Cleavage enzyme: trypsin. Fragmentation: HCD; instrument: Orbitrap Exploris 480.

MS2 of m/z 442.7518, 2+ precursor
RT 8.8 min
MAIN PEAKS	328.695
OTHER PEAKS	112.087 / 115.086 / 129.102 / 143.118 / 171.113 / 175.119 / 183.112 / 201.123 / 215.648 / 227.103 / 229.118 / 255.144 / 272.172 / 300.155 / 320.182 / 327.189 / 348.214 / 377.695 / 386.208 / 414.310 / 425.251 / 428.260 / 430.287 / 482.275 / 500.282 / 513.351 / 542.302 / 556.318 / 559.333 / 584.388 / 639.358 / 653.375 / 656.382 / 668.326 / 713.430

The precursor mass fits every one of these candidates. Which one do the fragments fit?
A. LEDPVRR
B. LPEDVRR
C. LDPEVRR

Option C: LDPEVRR. The counts of b and y ions that match are 3 for A, 3 for B and 7 for C.

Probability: 0.99
Peak labels:
* 112.087 = immonium R-NH3
* 175.119 = y1+
* 201.123 = a2+
* 227.103 = internal-PE
* 229.118 = b2+
* 320.182 = y5-NH3++
* 328.695 = y5++
* 377.695 = y6-NH3++
* 386.208 = y6++
* 430.287 = y3+
* 482.275 = internal-PEVR
* 542.302 = y4-NH3+
* 559.333 = y4+
* 639.358 = y5-NH3+
* 656.382 = y5+